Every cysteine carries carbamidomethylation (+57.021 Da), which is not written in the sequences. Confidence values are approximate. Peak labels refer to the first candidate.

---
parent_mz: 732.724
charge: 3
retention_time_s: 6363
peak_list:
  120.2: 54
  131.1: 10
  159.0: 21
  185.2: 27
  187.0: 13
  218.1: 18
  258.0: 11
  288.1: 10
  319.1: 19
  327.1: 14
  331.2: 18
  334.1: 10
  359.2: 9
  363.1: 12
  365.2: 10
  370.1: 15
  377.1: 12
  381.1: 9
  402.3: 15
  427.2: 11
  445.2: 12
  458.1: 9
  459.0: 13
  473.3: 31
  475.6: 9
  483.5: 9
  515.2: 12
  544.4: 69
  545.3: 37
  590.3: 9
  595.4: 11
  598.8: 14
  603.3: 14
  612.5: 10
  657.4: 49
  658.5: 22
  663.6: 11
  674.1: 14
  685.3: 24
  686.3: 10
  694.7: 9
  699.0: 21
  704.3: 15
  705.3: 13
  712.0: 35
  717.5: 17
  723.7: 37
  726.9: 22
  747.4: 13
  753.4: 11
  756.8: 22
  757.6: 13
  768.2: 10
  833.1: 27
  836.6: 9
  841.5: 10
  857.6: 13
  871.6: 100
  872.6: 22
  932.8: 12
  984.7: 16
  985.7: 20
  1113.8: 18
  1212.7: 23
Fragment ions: 218.1 is y2, 331.2 is y3, 402.3 is y4, 473.3 is y5, 544.4 is y6, 657.4 is y7, 871.6 is y9, 984.7 is y10, 1113.8 is y11, 159.0 is b2, 363.1 is b4, 753.4 is b7, 1212.7 is b11, 612.5 is y12-18^2, 288.1 is b3-18, 712.0 is b13-18^2, 131.1 is a2, 663.6 is b12^2 or y13-17^2, 726.9 is precursor-18^3, 120.2 is immonium F, 658.5 is y7 M+1, 872.6 is y9 M+1
Candidate: ASFGLYNTTQEIDVLAAALAK
Match probability: 99%
Mods: none
Intensity explained: 49%
Precursor neutral mass: 2195.150 Da
Order not shown by the fragments: A1-S2, F3-G4, L5-N7, T8-Q10, D13-V14, A20-K21

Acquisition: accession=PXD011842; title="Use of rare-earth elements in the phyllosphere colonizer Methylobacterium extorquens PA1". Taxonomy: Methylorubrum extorquens PA1. Experimental condition: strain: PA1; material: bacterial cells. Peptides were produced with trypsin as the protease. Instrument: Orbitrap Fusion; fragmentation: HCD. Fragment masses are of low resolution, good to about 0.5 m/z.